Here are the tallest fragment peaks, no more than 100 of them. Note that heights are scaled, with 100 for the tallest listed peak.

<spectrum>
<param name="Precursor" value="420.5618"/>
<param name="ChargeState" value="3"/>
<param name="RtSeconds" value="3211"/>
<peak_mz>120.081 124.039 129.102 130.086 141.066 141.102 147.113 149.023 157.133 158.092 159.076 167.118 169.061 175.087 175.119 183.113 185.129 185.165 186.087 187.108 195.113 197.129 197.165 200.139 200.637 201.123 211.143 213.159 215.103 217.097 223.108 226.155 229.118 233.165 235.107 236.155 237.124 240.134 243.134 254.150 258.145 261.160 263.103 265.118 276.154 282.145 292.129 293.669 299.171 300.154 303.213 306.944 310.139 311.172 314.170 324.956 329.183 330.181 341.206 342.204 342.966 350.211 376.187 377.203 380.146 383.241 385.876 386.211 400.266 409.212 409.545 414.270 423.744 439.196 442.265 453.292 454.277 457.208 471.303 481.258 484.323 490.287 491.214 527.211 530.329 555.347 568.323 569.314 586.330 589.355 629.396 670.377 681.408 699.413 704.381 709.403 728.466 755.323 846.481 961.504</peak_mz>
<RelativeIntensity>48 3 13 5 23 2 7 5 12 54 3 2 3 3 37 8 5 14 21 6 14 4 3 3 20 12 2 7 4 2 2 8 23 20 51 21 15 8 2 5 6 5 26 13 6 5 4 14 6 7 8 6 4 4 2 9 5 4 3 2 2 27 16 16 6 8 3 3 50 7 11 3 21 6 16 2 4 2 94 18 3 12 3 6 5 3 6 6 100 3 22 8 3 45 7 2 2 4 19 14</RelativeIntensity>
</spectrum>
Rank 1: NALDFLDAPKR (99%)
Modified residues: none
Elemental formula: C56H90N16O17
Theoretical neutral mass: 1258.6670 Da
Backbone bonds with an ion: 9 of 10
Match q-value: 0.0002
Protein: ATPase BagB (bagB, I6Y498)
Position in protein: 160-170
Organism: Mycobacterium tuberculosis
Identified fragments:
immonium F	120.081
int AL-CO	157.133
a2	158.092
b2-NH3	169.061
y1	175.119
int AL	185.129
b2	186.087
y3++	200.637
int LD-CO	201.123
int PK	226.155
int LD	229.118
int FL-CO	233.165
int DF-CO	235.107
y4++	236.155
int FL	261.160
int DF	263.103
b3-NH3	282.145
y5++	293.669
b3	299.171
int ALD	300.154
y2	303.213
y6-H2O++	341.206
y6++	350.211
int LDF	376.187
y3-NH3	383.241
y3	400.266
y7++	423.744
y4-H2O	453.292
y4-NH3	454.277
y4	471.303
y8++	481.258
int DFLD	491.214
y5-H2O	568.323
y5	586.330
y6-H2O	681.408
y6	699.413
y7	846.481
y8	961.504

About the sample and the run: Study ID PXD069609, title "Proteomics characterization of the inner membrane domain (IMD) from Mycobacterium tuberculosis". Sample origin: Mycobacterium tuberculosis TBR27. Recorded for this sample: material: inner membrane domain fraction; medium: Middlebrook 7H9 with OADC. Protein digestion was performed with trypsin. Instrument: Q Exactive.